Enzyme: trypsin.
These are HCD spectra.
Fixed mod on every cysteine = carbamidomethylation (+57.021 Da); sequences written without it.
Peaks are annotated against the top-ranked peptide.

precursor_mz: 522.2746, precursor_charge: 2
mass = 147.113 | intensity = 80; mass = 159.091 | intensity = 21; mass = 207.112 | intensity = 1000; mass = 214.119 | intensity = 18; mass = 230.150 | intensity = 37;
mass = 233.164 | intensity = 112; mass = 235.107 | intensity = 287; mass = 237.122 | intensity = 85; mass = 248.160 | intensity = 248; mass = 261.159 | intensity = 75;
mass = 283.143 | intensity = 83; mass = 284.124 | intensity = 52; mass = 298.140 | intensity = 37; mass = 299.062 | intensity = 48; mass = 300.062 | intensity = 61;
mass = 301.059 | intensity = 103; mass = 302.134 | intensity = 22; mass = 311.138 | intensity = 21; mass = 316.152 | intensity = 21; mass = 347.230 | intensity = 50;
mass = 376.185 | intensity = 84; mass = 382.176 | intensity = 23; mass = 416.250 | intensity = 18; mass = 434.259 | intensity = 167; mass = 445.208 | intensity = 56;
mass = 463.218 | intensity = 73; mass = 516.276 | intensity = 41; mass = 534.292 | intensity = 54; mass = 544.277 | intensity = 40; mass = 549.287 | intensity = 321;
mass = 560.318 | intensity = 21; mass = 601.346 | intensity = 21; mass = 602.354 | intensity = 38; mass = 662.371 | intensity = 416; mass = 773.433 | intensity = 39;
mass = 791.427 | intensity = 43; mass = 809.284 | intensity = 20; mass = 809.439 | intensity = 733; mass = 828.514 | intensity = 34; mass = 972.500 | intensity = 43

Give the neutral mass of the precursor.
The calculation (m/z − 1.00728) × 2 returns 1042.535 Da.

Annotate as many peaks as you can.
y1 +K 147.113; y2 +T 248.160; y3 +V 347.230; y4 +S 434.259; y5 +D 549.287; y6 +L 662.371; y7 +F 809.439; y8 +Y 972.500; b2 +AY 235.107; b3 +F 382.176; y2-H2O 230.150; y4-H2O 416.250; y7-H2O 791.427; a2 207.112; int. FL-CO 233.164; int. FL 261.159; int. YF-CO 283.143; int. DSV-H2O 284.124; int. LDS-H2O 298.140; int. DSV 302.134; int. YF 311.138; int. LDS 316.152; int. FLD 376.185; int. FLDS 463.218

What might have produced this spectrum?
AYFLDSVTK
P(correct): 99%

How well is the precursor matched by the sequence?
Since the calculated m/z is 522.2740, the error works out to +1.1 ppm.

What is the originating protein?
Chemotaxis protein (cheW, Q6MQA0, Bdellovibrio bacteriovorus), residues 15 to 23.

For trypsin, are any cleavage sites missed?
Missed cleavages: none.